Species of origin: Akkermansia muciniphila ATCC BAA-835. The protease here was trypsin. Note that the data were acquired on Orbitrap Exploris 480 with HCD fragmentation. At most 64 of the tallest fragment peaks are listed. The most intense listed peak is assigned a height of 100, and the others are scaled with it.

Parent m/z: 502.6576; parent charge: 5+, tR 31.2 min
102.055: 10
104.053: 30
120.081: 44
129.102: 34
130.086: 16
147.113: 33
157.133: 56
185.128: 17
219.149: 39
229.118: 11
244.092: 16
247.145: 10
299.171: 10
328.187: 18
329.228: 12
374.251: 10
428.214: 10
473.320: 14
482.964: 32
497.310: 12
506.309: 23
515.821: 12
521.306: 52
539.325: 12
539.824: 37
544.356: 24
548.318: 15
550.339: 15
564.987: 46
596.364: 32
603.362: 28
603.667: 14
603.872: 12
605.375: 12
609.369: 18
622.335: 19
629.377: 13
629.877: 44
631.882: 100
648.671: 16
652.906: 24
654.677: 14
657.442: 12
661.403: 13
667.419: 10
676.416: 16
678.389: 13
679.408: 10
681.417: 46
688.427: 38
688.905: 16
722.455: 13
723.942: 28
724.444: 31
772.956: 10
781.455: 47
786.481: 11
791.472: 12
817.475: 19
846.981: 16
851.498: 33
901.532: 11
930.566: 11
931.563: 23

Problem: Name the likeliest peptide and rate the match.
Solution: ALNECNGDMDAAVKYLREKGIAK
Reliability: 0.99

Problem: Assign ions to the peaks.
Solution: 102.055 = Imm-E, 104.053 = Imm-M, 129.102 = y1-H2O+, 130.086 = y1-NH3+, 147.113 = y1+, 157.133 = a2+, 185.128 = b2+, 299.171 = b3+, 428.214 = b4+, 482.964 = y13+++, 521.306 = y14+++, 539.325 = y9++, 564.987 = y15+++, 622.335 = y17+++, 652.906 = y11++, 688.427 = y12++, 723.942 = y13++, 724.444 = y13++ M+1, 781.455 = y14++, 846.981 = y15++

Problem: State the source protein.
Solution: Elongation factor Ts (tsf, B2UPX5), residues 26 to 48.

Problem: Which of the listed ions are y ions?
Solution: y1, y9, y11, y12, y13, y14, y15 and y17.

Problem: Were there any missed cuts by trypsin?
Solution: The missed-cleavage count is 3, with no cut after K14, R17 and K19.

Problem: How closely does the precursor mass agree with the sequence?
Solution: Since the calculated m/z is 502.6566, the error works out to +2.0 ppm.